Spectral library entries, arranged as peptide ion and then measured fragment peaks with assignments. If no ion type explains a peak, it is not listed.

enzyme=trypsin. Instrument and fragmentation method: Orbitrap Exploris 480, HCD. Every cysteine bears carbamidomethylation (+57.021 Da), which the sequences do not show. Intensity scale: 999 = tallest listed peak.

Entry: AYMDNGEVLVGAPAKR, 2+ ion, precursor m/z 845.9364
> 136.0749 300 = imm Y
> 175.1180 385 = y1
> 187.0707 43 = GE internal
> 201.1227 64 = EV-CO internal
> 207.1116 560 = a2
> 229.1182 77 = EV internal
> 230.0769 46 = DN internal
> 235.1065 509 = b2
> 247.0744 53 = MD internal
> 287.0977 52 = DNG internal
> 297.1921 55 = PAK internal
> 301.1116 89 = NGE internal
> 303.2107 53 = y2
> 361.1175 56 = MDN internal
> 366.1460 38 = b3
> 400.1830 57 = NGEV internal
> 410.1377 54 = YMD internal
> 416.1392 49 = DNGE internal
> 454.2765 54 = y4-NH3
> 471.3010 448 = y4
> 481.1762 79 = b4
> 542.3415 150 = y5
> 582.3264 51 = y6-NH3
> 599.3583 999 = y6
> 605.8477 60 = y12++
> 635.2043 90 = b6-NH3
> 652.2304 37 = b6
> 698.4272 668 = y7
> 728.8788 85 = y14++
> 764.2464 110 = b7-NH3
> 811.5112 870 = y8
> 837.4163 69 = precursor-NH3++
> 880.3504 51 = b8
> 910.5768 601 = y9
> 1039.6223 151 = y10
> 1096.6400 378 = y11
> 1193.6655 59 = y12-NH3
> 1210.6809 269 = y12
> 1325.7117 382 = y13
> 1439.7212 41 = y14-NH3
> 1456.7496 169 = y14
Estimated probability: 0.99